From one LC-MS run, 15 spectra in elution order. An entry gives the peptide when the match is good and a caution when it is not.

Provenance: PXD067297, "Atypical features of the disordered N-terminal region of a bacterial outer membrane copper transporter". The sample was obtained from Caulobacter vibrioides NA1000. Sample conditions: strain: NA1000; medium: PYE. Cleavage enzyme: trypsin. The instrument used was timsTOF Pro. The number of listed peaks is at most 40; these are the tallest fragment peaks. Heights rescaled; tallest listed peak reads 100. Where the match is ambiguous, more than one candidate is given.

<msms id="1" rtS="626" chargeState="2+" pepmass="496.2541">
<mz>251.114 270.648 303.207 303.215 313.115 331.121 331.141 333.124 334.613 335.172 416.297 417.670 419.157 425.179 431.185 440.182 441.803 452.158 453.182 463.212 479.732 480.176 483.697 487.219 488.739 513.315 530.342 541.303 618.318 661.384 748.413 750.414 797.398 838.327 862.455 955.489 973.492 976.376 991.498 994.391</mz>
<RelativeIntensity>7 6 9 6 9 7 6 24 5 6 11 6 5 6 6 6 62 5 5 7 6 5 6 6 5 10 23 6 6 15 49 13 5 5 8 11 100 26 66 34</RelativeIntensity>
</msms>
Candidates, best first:
1. ENSMNIKR (0.99)
Calculated mass: 990.4917 Da | Precursor neutral mass: 990.494 Da
Interpreted peaks: 991.498 p, 748.413 y6, 333.124 int(NSM), 530.342 y4, 661.384 y5, 416.297 y3, 513.315 y4-NH3, 313.115 b3-H2O, 862.455 y7, 331.121 b3, 303.215 y2

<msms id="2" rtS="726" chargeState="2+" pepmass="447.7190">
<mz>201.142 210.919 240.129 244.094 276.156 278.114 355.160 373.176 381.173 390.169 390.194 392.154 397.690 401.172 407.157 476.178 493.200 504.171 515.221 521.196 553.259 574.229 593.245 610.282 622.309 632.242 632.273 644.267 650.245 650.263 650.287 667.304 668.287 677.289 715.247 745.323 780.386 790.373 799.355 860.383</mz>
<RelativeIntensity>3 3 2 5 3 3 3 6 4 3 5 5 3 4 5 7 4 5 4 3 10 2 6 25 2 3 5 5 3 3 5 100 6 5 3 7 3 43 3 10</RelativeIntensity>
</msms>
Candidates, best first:
1. NIGGYNEK (0.99)
Calculated mass: 893.4243 Da | Precursor neutral mass: 893.423 Da
Interpreted peaks: 667.304 y6, 610.282 y5, 553.259 y4, 373.176 y3-NH3, 407.157 int(YNE), 390.194 y3, 392.154 int(GGYN), 244.094 int(NE), 278.114 int(YN), 276.156 y2, 780.386 y7

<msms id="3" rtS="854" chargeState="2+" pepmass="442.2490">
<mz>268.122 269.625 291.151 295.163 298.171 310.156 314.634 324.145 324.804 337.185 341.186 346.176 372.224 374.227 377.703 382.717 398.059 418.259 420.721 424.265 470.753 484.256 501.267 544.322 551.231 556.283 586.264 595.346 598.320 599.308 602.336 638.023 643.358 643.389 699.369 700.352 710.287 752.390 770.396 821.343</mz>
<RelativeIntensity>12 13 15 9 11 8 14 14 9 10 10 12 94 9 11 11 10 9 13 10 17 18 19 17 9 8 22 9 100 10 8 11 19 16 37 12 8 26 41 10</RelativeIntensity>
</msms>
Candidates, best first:
1. LATPEPQK (0.99)
Calculated mass: 882.4811 Da | Precursor neutral mass: 882.483 Da
Interpreted peaks: 598.320 y5, 372.224 y3, 770.396 y7, 699.369 y6, 752.390 y7-H2O, 501.267 y4, 291.151 y5-NH3^2+, 341.186 y6-H2O^2+

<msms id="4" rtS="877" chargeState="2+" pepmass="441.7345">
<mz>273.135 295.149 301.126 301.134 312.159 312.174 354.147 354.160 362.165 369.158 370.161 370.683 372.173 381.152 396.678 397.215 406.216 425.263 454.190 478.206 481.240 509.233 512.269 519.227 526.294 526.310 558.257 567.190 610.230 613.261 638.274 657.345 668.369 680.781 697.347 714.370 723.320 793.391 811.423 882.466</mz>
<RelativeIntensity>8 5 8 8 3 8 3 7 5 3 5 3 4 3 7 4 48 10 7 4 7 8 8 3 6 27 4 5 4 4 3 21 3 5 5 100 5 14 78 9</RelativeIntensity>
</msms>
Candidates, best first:
1. APGMTLHR (0.99)
Calculated mass: 881.4542 Da | Precursor neutral mass: 881.454 Da
Interpreted peaks: 714.370 y6, 811.423 y7, 406.216 y7^2+, 526.310 y4, 657.345 y5, 425.263 y3, 882.466 p, 312.174 y2, 697.347 y6-NH3, 295.149 y2-NH3, 397.215 y7-H2O^2+

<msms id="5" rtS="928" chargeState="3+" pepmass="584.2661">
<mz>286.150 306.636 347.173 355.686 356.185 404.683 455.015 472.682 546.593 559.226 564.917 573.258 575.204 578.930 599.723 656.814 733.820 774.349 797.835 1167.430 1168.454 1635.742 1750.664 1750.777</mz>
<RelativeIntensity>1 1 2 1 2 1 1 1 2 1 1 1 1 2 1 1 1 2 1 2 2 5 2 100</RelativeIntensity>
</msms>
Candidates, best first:
1. DAARDAYYDRSYER (0.60)
2. anything else (0.40)
Precursor neutral mass: 1749.776 Da
Interpreted peaks: 1750.777 p, 1635.742 y13, 774.349 y12-NH3^2+, 347.173 y5-NH3^2+, 404.683 y6-NH3^2+, 286.150 y2-H2O, 355.686 y5^2+

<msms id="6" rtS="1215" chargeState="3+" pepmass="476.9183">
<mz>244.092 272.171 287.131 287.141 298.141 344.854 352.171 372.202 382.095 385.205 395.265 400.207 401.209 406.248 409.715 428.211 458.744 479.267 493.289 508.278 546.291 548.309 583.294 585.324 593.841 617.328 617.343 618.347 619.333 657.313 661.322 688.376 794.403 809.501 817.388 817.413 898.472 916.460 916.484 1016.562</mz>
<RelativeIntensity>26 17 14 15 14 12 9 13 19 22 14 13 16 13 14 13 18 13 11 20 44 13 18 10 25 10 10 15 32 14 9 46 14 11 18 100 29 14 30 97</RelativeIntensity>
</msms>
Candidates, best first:
1. GADAVVVEAAGKGER (0.99)
Calculated mass: 1427.7369 Da | Precursor neutral mass: 1427.733 Da
Interpreted peaks: 817.413 y8, 688.376 y7, 546.291 y5, 916.484 y9, 898.472 y9-H2O, 244.092 b3, 385.205 int(DAVV), 508.278 y10^2+, 458.744 y9^2+, 794.403 b9-H2O, 287.131 y2-NH3, 400.207 y8-H2O^2+

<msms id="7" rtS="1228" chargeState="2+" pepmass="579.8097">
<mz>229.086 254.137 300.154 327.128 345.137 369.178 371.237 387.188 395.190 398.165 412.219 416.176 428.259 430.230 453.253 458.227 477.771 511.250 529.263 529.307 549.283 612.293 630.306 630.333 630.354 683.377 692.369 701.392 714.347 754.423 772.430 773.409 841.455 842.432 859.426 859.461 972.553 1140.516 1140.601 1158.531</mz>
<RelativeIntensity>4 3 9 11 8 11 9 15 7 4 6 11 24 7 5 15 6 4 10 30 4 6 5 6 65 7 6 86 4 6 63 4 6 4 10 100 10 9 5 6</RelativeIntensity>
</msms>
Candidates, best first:
1. ADISAATTGPVR (0.99)
Calculated mass: 1157.6041 Da | Precursor neutral mass: 1157.605 Da
Interpreted peaks: 859.461 y9, 701.392 y7, 630.354 y6, 772.430 y8, 529.307 y5, 428.259 y4, 458.227 b5, 387.188 b4, 369.178 b4-H2O, 972.553 y10, 529.263 b6, 371.237 y3, 300.154 b3, 683.377 y7-H2O, 430.230 y9^2+, 754.423 y8-H2O, 841.455 y9-H2O, 612.293 b7-H2O, 477.771 y10-H2O^2+, 630.306 b7, 842.432 y9-NH3, 511.250 b6-H2O

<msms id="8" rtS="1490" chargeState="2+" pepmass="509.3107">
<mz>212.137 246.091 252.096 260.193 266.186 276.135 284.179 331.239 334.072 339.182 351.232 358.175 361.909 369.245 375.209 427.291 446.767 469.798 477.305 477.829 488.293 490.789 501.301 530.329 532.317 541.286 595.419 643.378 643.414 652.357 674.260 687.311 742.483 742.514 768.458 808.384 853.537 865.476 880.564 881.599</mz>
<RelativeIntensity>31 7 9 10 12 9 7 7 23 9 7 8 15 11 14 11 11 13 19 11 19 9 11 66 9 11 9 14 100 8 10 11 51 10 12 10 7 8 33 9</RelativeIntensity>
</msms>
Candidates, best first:
1. M(+15.99)KVILLER (0.90)
Calculated mass: 1016.6052 Da | Precursor neutral mass: 1016.607 Da
Interpreted peaks: 643.414 y5, 530.329 y4, 742.483 y6, 212.137 b2-CH4SO, 488.293 b4, 375.209 b3, 276.135 b2, 358.175 b3-NH3, 853.537 y7-NH3

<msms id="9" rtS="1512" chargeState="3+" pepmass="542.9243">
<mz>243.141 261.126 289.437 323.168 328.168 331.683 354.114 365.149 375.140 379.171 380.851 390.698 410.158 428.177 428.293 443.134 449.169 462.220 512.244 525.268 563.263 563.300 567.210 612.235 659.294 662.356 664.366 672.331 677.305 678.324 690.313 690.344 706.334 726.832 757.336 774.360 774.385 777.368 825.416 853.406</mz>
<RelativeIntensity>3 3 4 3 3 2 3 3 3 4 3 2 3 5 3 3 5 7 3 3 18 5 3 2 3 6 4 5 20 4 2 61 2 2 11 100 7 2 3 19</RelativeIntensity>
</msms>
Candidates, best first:
1. KLGEDFYPNTDEAK (0.90)
Calculated mass: 1625.7573 Da | Precursor neutral mass: 1625.751 Da
Interpreted peaks: 774.360 y7, 690.344 b6, 677.305 y6, 853.406 b7, 563.263 y5, 757.336 y7-NH3, 462.220 y4, 428.177 int(PNTD), 672.331 b6-H2O, 379.171 y7-NH3^2+, 525.268 b5-H2O, 825.416 a7, 659.294 y6-H2O

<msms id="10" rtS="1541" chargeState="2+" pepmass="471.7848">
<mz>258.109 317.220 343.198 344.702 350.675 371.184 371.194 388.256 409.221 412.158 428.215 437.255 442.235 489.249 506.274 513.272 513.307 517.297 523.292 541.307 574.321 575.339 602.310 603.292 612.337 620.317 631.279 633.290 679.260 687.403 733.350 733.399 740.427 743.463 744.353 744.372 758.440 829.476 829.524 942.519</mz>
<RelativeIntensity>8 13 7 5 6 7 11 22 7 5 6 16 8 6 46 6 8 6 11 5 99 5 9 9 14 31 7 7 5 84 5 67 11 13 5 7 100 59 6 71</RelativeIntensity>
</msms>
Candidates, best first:
1. LAALGEAVAK (0.99)
Calculated mass: 941.5546 Da | Precursor neutral mass: 941.555 Da
Interpreted peaks: 758.440 y8, 574.321 y6, 687.403 y7, 829.476 y9, 388.256 y4, 317.220 y3, 371.194 int(ALGE), 740.427 y8-H2O, 258.109 int(GEA), 517.297 y5

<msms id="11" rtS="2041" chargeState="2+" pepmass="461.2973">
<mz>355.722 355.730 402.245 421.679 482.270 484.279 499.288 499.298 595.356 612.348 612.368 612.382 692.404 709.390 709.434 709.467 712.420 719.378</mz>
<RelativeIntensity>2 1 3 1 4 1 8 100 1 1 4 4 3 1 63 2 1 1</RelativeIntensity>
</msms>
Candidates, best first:
1. LVPIPINR (0.99)
Calculated mass: 920.5807 Da | Precursor neutral mass: 920.580 Da
Interpreted peaks: 499.298 y4, 709.434 y6, 612.382 y5, 482.270 y4-NH3, 402.245 y3, 692.404 y6-NH3, 595.356 y5-NH3

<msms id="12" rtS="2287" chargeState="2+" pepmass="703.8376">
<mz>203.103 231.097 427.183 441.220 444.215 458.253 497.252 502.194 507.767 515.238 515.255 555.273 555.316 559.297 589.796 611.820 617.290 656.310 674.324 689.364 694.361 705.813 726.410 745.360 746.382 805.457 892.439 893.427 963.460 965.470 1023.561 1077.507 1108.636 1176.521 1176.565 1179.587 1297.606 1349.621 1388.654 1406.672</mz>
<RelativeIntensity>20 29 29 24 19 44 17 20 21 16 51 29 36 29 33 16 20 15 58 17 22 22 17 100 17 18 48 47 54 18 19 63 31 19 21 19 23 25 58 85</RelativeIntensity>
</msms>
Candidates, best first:
1. TEVNAFADTPWR (0.99)
Calculated mass: 1405.6626 Da | Precursor neutral mass: 1405.661 Da
Interpreted peaks: 745.360 y6, 1406.672 p, 1077.507 y9, 674.324 y5, 963.460 y8, 892.439 y7, 458.253 y3, 559.297 y4, 231.097 b2, 427.183 b4-NH3, 441.220 y3-NH3, 1176.565 y10, 203.103 a2, 444.215 b4, 515.238 b5, 656.310 y5-H2O

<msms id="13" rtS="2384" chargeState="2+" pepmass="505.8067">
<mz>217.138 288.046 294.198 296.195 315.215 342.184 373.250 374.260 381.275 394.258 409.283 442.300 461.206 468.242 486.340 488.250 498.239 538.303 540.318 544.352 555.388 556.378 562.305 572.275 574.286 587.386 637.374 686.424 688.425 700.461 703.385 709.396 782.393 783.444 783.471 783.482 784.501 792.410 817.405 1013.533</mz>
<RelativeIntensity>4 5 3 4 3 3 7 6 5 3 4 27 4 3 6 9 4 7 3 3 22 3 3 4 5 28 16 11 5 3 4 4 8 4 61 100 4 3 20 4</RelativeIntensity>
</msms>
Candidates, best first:
1. AGVPMLPVVK (0.90)
Calculated mass: 1009.5994 Da | Precursor neutral mass: 1009.599 Da
Interpreted peaks: 783.482 y7, 442.300 y4, 555.388 y5, 637.374 int(PMLPVV), 686.424 y6, 538.303 int(PMLPV), 296.195 int(PVV), 409.283 int(LPVV), 342.184 int(PML)

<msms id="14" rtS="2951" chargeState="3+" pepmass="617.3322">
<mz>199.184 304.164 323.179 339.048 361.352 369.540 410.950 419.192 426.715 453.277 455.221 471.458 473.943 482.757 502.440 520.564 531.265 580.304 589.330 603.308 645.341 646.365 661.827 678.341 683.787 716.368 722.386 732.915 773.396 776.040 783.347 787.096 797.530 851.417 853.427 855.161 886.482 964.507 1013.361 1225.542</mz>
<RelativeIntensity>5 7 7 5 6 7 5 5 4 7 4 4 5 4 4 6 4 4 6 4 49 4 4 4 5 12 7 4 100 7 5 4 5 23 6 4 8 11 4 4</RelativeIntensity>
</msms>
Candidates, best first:
1. EAHTALVEILGAPMLER (0.90)
Calculated mass: 1848.9768 Da | Precursor neutral mass: 1848.975 Da
Interpreted peaks: 773.396 y7, 645.341 y5, 851.417 b8, 716.368 y6, 964.507 b9, 886.482 y8, 323.179 y5^2+, 722.386 b7, 304.164 y2, 482.757 b9^2+, 531.265 y4-NH3

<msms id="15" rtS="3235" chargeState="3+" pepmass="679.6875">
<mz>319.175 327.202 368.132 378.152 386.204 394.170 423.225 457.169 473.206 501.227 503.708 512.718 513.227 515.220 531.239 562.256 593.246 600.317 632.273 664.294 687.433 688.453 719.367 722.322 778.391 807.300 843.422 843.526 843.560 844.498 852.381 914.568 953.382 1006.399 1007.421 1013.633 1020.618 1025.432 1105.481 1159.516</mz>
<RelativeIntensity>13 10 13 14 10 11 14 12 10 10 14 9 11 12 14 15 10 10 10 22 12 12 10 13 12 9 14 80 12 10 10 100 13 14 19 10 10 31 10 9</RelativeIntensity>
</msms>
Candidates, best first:
1. DGASSIYGSDAVAGVVNIITK (0.90)
Calculated mass: 2036.0426 Da | Precursor neutral mass: 2036.041 Da
Interpreted peaks: 914.568 y9, 843.526 y8, 531.239 b6, 1006.399 b11-H2O, 953.382 b10, 687.433 y6, 513.227 b6-H2O, 327.202 int(VNI), 1013.633 y10, 1105.481 b12-H2O